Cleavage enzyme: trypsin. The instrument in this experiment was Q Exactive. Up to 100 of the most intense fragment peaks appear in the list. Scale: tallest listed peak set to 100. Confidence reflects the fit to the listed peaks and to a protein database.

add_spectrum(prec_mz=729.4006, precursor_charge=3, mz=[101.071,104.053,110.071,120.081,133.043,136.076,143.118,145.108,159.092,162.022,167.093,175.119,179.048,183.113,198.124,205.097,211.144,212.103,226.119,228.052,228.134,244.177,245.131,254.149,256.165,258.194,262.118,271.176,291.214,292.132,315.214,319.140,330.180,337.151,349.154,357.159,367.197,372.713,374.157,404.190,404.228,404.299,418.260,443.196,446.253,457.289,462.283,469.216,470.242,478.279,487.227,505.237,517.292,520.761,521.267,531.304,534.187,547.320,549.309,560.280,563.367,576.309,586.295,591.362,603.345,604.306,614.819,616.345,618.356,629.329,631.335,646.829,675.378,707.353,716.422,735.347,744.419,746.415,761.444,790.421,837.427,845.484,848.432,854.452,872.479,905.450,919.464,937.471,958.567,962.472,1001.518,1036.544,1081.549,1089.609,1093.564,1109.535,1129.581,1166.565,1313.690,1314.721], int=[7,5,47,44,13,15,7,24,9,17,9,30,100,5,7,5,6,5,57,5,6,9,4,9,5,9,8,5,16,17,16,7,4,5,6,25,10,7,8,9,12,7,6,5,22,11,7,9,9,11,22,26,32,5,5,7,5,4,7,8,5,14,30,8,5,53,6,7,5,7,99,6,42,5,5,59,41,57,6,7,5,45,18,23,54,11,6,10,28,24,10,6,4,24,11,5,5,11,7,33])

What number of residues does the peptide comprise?
Length: 20 residues.

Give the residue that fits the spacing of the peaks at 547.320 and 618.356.
The residue matching the gap of 71.036 is alanine (A), residue mass 71.037.

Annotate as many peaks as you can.
y1 +R 175.12
y5 547.32
y6 +A 618.36
y7 +G 675.38
y8 +A 746.42
y9 +V 845.48
y10 +L 958.57
y11 +M 1089.61
y13 +PQ 1314.72
b1 +(+144.10)-V 244.18
b2 +A 315.21
b3 +M 446.25
b4 +A 517.29
b5 +N 631.34
b6 +I 744.42
b7 +Q 872.48
a3 418.26
a6 716.42
internal VAG 228.13
internal PQM 357.16
internal PQML 470.24
Imm-Q 101.07
Imm-M 104.05
intact tag 145.11

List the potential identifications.
(+144.10)-VAMANIQPQMLVAGATSIAR
Probability correct: 99%

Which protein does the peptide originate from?
Vinculin (Vcl, Q64727), residues 739 to 758.